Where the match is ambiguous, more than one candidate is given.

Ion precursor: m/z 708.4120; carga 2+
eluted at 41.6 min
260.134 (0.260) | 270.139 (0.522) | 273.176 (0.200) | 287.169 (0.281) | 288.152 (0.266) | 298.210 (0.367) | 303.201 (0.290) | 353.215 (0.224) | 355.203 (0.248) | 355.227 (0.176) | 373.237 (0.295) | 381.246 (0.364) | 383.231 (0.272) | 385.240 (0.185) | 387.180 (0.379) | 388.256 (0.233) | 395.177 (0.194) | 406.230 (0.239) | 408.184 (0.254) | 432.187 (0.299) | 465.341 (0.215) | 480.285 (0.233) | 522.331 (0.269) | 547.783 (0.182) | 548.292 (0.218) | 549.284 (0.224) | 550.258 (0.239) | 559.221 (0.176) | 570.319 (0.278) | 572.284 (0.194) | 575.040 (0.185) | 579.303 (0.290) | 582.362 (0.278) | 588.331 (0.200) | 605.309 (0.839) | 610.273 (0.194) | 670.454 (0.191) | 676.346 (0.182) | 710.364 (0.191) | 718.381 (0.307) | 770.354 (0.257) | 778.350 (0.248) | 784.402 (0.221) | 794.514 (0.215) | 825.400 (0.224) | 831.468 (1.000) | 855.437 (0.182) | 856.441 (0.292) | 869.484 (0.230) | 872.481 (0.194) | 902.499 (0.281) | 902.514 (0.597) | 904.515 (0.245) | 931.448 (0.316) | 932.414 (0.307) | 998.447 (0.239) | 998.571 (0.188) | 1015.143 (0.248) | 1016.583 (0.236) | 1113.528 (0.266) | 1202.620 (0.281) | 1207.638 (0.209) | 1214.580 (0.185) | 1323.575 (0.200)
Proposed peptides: {"VSTIIAILGC(+57.02)QLK": "99%"}
Calculated mass: 1414.8218 Da
Protein match: WD repeat- and FYVE domain-containing protein 4 (Wdfy4, E9Q2M9)
Location: 1520-1532
Measured neutral mass: 1414.809 Da
Fragment annotation:
288.15	b3
383.23	b4-H2O
388.26	y3
548.29	y4
605.31	y5
718.38	y6
831.47	y7
902.51	y8
998.57	y9-NH3

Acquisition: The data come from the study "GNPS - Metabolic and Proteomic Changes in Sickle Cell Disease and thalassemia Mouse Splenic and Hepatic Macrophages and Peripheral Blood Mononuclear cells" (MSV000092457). Sample organism: Mus musculus. Sample details: material: spleen macrophages; health: beta-thalassemia; genotype: Hbbth3/+ (heterozygous beta1/beta2 globin deletion). For digestion, trypsin was used. Instrument for these spectra: timsTOF Pro 2.